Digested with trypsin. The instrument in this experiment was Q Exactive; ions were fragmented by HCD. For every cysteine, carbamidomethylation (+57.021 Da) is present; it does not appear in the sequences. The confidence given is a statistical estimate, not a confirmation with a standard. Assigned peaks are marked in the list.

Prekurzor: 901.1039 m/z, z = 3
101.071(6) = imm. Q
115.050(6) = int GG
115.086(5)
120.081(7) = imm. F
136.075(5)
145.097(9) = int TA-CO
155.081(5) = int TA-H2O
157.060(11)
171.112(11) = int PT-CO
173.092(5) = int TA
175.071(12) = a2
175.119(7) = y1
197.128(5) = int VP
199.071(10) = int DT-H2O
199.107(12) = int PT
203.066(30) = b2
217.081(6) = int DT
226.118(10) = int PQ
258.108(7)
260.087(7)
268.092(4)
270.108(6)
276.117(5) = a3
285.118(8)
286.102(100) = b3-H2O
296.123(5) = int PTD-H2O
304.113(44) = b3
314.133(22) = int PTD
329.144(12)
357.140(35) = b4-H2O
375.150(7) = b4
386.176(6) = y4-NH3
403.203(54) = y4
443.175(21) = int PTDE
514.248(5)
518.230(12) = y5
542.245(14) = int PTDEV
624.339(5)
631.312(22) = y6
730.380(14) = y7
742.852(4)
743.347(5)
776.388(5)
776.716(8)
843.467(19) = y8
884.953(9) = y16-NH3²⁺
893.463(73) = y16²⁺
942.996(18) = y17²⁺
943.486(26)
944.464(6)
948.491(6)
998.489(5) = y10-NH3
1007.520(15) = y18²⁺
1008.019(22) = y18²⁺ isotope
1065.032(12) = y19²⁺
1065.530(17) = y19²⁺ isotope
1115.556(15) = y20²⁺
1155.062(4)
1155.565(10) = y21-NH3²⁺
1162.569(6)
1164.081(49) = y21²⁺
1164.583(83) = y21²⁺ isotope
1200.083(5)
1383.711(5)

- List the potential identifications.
  SDTAPTDEVPQRLEFGDLVIDNGGR (prob. 99%)

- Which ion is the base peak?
  The m/z 286.102 peak is b3-H2O, meaning the first 3 residues (SDT), charge 1+ after loss of water.

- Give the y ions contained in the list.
  y1, y4, y5, y6, y7, y8, y16, y17, y18, y19, y20 and y21.